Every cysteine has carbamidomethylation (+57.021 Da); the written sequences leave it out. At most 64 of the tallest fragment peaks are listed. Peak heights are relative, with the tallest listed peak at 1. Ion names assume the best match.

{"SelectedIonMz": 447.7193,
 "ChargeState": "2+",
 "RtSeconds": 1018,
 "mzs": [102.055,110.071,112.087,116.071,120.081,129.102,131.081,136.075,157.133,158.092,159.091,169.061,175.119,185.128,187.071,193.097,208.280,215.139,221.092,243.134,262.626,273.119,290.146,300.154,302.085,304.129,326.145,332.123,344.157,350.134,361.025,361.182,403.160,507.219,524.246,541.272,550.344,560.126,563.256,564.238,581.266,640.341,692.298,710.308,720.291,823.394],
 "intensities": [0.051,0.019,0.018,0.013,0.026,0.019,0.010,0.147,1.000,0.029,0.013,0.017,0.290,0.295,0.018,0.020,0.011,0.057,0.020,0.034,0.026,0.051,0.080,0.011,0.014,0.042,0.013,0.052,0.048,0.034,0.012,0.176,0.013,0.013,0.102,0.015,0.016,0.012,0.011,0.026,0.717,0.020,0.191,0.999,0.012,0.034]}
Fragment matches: y1 at 175.119 | y2 at 290.146 | y3 at 361.182 | y4 at 524.246 | y4 2+ at 262.626 | y5 at 581.266 | y6 at 710.308 | y7 at 823.394 | b2 at 185.128 | y1-NH3 at 158.092 | y2-NH3 at 273.119 | y3-NH3 at 344.157 | y4-NH3 at 507.219 | y5-H2O at 563.256 | y5-NH3 at 564.238 | y6-H2O at 692.298 | a2 at 157.133 | int. EG-H2O at 169.061 | int. EG at 187.071 | int. GY-CO at 193.097 | int. LE-CO at 215.139 | int. GY at 221.092 | int. LE at 243.134 | int. LEG at 300.154 | int. EGY-H2O at 332.123 | int. EGY at 350.134 | immonium E at 102.055 | immonium R-NH3 at 112.087 | immonium Y at 136.075
Matches:
1. ALEGYADR - secure, 99%
Molecular formula: C38H59N11O14
Mass error: -0.3 ppm
Explained intensity: 94%
Bond coverage: 7 of 7
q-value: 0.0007
Protein's organism: Homo sapiens
Neutral mass: 893.424 Da
Stretches of unproven order: none

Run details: Sample source (organism): Homo sapiens. Conditions of this sample: material: right atrium biopsy; clinical group: mitral valve regurgitation; fraction: 1. Enzyme: trypsin. Instrument: Q Exactive, HCD.